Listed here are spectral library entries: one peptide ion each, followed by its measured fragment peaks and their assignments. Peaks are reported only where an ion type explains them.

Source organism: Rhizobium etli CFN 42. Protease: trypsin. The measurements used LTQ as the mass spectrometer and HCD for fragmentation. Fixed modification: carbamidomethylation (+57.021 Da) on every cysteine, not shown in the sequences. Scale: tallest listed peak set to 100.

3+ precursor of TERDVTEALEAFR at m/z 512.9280
- (120.081, 64) (imm(F))
- (158.093, 5) (y1-NH3)
- (175.120, 34) (y1)
- (231.099, 7) (b2)
- (305.162, 6) (y2-NH3)
- (318.181, 9) (y5^2)
- (322.189, 14) (y2)
- (342.671, 7) (b6-H2O^2)
- (393.226, 48) (y3)
- (416.196, 8) (b7^2)
- (443.212, 7) (int(EALE))
- (451.716, 6) (b8^2)
- (474.230, 10) (a4)
- (502.229, 9) (b4)
- (504.257, 10) (y4-H2O)
- (522.269, 100) (y4)
- (573.304, 5) (a5)
- (601.295, 18) (b5)
- (635.354, 47) (y5)
- (684.333, 15) (b6-H2O)
- (702.343, 16) (b6)
- (706.391, 35) (y6)
- (803.394, 5) (a7)
- (831.387, 47) (b7)
- (835.434, 16) (y7)
- (874.428, 9) (a8)
- (902.425, 65) (b8)
- (1015.504, 7) (b9)
Posterior probability: 0.99

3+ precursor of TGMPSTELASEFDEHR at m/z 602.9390
- (120.081, 19) (imm(F))
- (131.082, 12) (a2)
- (159.077, 42) (b2)
- (175.120, 51) (y1)
- (268.130, 18) (int(PST-H2O))
- (286.140, 5) (int(PST))
- (290.118, 16) (b3)
- (312.179, 24) (y2)
- (352.163, 10) (y5^2)
- (415.184, 39) (int(PSTE))
- (441.222, 23) (y3)
- (460.199, 16) (y7^2)
- (506.569, 38) (y13^3)
- (528.268, 22) (int(PSTEL))
- (552.260, 12) (y9^2)
- (556.249, 24) (y4)
- (599.305, 12) (int(PSTELA))
- (658.300, 11) (y11-H2O^2)
- (667.308, 19) (y11^2)
- (703.319, 47) (y5)
- (710.821, 11) (y12^2)
- (711.323, 14) (y12^2+i)
- (750.343, 11) (y13-H2O^2)
- (750.841, 13) (y13-NH3^2)
- (759.348, 96) (y13^2)
- (824.870, 5) (y14^2)
- (832.360, 33) (y6)
- (919.394, 88) (y7)
- (990.431, 100) (y8)
- (1103.517, 48) (y9)
- (1232.560, 20) (y10)
- (1333.610, 16) (y11)
- (1420.635, 13) (y12)
Posterior probability: 0.99

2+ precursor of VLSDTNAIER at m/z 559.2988
- (173.130, 2) (int(LS-CO))
- (175.120, 10) (y1)
- (185.129, 2) (int(AI))
- (185.166, 44) (a2)
- (201.124, 2) (int(LS))
- (213.161, 17) (b2)
- (215.140, 7) (int(IE-CO))
- (243.135, 3) (int(IE))
- (300.193, 2) (b3)
- (304.162, 2) (y2)
- (314.173, 1) (int(AIE))
- (417.248, 3) (y3)
- (444.217, 2) (y8-H2O^2)
- (488.286, 3) (y4)
- (500.760, 2) (y9-H2O^2)
- (509.766, 1) (y9^2)
- (550.294, 2) (p-H2O^2)
- (602.328, 5) (y5)
- (703.376, 14) (y6)
- (818.403, 12) (y7)
- (887.427, 4) (y8-H2O)
- (905.436, 100) (y8)
- (1001.503, 1) (y9-NH3)
- (1018.520, 11) (y9)
Posterior probability: 0.99

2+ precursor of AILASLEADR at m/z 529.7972
- (157.134, 91) (a2)
- (173.129, 3) (int(SL-CO))
- (175.120, 18) (y1)
- (185.129, 60) (b2)
- (199.181, 3) (int(IL-CO))
- (201.124, 3) (int(SL))
- (227.176, 3) (int(IL))
- (254.151, 4) (int(LAS-H2O))
- (272.161, 4) (int(LAS))
- (290.146, 2) (y2)
- (298.214, 29) (b3)
- (341.256, 2) (a4)
- (361.184, 13) (y3)
- (369.252, 4) (b4)
- (372.190, 2) (y7-H2O^2)
- (428.732, 7) (y8-H2O^2)
- (437.737, 1) (y8^2)
- (438.273, 2) (b5-H2O)
- (490.227, 19) (y4)
- (603.311, 18) (y5)
- (672.334, 2) (y6-H2O)
- (690.344, 82) (y6)
- (743.369, 3) (y7-H2O)
- (761.381, 89) (y7)
- (856.453, 3) (y8-H2O)
- (874.466, 100) (y8)
Posterior probability: 0.99

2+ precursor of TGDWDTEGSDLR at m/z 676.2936
- (131.082, 7) (a2)
- (159.077, 16) (b2)
- (159.092, 46) (imm(W))
- (175.120, 26) (y1)
- (256.094, 5) (b3-H2O)
- (274.105, 51) (b3)
- (274.120, 14) (int(DW-CO))
- (288.204, 62) (y2)
- (302.115, 19) (int(DW))
- (403.163, 2) (int(WDT))
- (403.233, 5) (y3)
- (417.143, 4) (int(DWD))
- (432.190, 12) (a4)
- (460.186, 9) (b4)
- (474.163, 2) (int(GDWD))
- (490.266, 6) (y4)
- (531.233, 4) (y9-NH3^2)
- (547.284, 48) (y5)
- (557.203, 5) (b5-H2O)
- (575.212, 16) (b5)
- (667.287, 4) (p-H2O^2)
- (759.366, 4) (y7-H2O)
- (777.377, 78) (y7)
- (874.388, 12) (y8-H2O)
- (892.403, 100) (y8)
- (1078.484, 39) (y9)
- (1193.511, 13) (y10)
- (1250.531, 6) (y11)
Posterior probability: 0.99

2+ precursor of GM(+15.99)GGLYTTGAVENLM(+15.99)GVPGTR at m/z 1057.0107
- (136.076, 6) (imm(Y))
- (171.114, 1) (int(GL))
- (175.120, 11) (y1)
- (205.065, 3) (b2)
- (228.134, 2) (int(NL))
- (244.095, 1) (int(EN))
- (255.110, 2) (b4-CH4SO)
- (262.086, 3) (b3)
- (291.112, 1) (a4)
- (319.108, 3) (b4)
- (368.194, 19) (b5-CH4SO)
- (404.198, 16) (a5)
- (413.217, 3) (y4-NH3)
- (414.184, 1) (b5-H2O)
- (430.243, 100) (y4)
- (432.192, 11) (b5)
- (531.260, 13) (b6-CH4SO)
- (567.264, 5) (a6)
- (577.249, 3) (b6-H2O)
- (586.333, 12) (y6)
- (595.259, 3) (b6)
- (668.310, 2) (a7)
- (669.372, 5) (y7-CH4SO)
- (696.308, 2) (b7)
- (733.365, 6) (y7)
- (782.452, 3) (y8-CH4SO)
- (846.455, 3) (y8)
- (896.496, 7) (y9-CH4SO)
- (960.496, 10) (y9)
- (1006.479, 2) (b11-H2O)
- (1024.485, 2) (b11)
- (1025.544, 11) (y10-CH4SO)
- (1089.543, 16) (y10)
- (1124.616, 11) (y11-CH4SO)
- (1171.576, 2) (y11-NH3)
- (1188.608, 11) (y11)
- (1195.645, 6) (y12-CH4SO)
- (1252.670, 21) (y13-CH4SO)
- (1259.645, 7) (y12)
- (1299.642, 2) (y13-NH3)
- (1316.665, 24) (y13)
- (1353.725, 14) (y14-CH4SO)
- (1417.718, 21) (y14)
- (1454.764, 23) (y15-CH4SO)
- (1518.764, 17) (y15)
- (1617.830, 10) (y16-CH4SO)
- (1681.843, 9) (y16)
Posterior probability: 0.99